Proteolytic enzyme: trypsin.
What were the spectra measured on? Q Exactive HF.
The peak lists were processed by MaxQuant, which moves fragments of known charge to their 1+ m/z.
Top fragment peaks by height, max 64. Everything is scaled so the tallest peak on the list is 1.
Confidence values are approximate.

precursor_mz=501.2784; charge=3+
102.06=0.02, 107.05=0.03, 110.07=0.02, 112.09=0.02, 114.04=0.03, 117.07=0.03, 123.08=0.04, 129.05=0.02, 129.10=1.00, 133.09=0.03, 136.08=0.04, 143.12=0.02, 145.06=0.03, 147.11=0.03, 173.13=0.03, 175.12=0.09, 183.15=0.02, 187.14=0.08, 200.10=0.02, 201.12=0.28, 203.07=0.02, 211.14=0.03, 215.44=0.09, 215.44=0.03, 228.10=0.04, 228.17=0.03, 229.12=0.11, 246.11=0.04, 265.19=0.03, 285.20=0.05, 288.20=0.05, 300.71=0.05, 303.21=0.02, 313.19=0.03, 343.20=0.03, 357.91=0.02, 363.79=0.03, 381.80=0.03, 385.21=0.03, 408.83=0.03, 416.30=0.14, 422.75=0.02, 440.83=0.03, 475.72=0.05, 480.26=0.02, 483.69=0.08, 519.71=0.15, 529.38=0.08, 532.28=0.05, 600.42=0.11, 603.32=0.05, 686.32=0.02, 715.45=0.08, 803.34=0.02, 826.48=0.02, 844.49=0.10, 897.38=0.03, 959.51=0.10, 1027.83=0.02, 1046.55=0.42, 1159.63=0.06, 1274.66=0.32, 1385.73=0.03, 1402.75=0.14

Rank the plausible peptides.
VKDLSDEDALKLR
Chance of being right: 99%

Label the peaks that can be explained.
y9 = 1046.55, y11 = 1274.66, int. LS = 201.12, y3 = 416.30, y12 = 1402.75, int. DL = 229.12, y5 = 600.42, y8 = 959.51, y7 = 844.49, y1 = 175.12, y6 = 715.45, y4 = 529.38, y10 = 1159.63, y2 = 288.20, y5^2+ = 300.71, y12-NH3 = 1385.73, b2 = 228.17, int. LS-CO = 173.13, b3 = 343.20, b2-NH3 = 211.14, y4^2+ = 265.19, int. SD = 203.07, y7-H2O = 826.48, y7^2+ = 422.75, y8^2+ = 480.26, imm(E) = 102.06, imm(R-NH3) = 112.09

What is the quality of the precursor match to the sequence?
That is an error of -0.9 ppm, since the calculated m/z is 501.2789.

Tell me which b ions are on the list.
b2 and b3.

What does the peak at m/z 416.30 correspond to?
Peak at m/z 416.30, assigned y3: the last 3 residues (KLR), charge 1+.